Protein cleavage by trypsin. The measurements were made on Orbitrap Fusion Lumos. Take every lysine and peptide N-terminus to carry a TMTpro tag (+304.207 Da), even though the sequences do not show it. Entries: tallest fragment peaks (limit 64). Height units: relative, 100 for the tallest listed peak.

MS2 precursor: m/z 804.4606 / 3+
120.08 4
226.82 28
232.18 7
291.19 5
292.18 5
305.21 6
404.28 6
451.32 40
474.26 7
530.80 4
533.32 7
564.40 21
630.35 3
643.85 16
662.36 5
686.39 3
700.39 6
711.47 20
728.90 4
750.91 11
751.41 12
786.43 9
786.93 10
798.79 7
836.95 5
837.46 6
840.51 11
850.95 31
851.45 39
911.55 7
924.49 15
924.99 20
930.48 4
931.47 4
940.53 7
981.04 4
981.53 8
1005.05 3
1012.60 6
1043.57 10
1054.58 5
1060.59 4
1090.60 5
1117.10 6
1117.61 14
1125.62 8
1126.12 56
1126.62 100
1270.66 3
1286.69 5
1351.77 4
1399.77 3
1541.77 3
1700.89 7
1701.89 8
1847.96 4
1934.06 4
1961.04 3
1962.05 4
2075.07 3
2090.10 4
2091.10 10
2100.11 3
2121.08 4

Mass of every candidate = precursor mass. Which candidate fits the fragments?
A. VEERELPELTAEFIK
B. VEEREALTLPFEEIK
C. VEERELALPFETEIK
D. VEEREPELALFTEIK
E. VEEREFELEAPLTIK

VEERELPELTAEFIK, candidate A. b and y ions matched in the spectrum: 25 for A, 10 for B, 13 for C, 12 for D and 10 for E.

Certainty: almost certain, 99%
Peak identities:
  451.32 y1
  851.45 b12^2+ iso1
  850.95 b12^2+
  564.40 y2
  711.47 y3
  924.99 b13^2+ iso1
  643.85 b8^2+
  924.49 b13^2+
  751.41 b10^2+ iso1
  750.91 b10^2+
  840.51 y4
  786.93 b11^2+ iso1
  1043.57 b6-NH3
  786.43 b11^2+
  981.53 b14^2+ iso1
  1701.89 b12 iso1
  474.26 b5^2+
  911.55 y5
  798.79 p-NH3^3+
  533.32 b2
  1700.89 b12
  404.28 b1
  1012.60 y6
  305.21 whole tag
  700.39 b9^2+
  662.36 b3
  1286.69 b8
  1962.05 b14 iso1
  981.04 b14^2+
  120.08 immonium F
  1060.59 b6
  530.80 b6^2+
  930.48 b5-NH3
  1847.96 b13
  1351.77 y9
  1961.04 b14
  1399.77 b9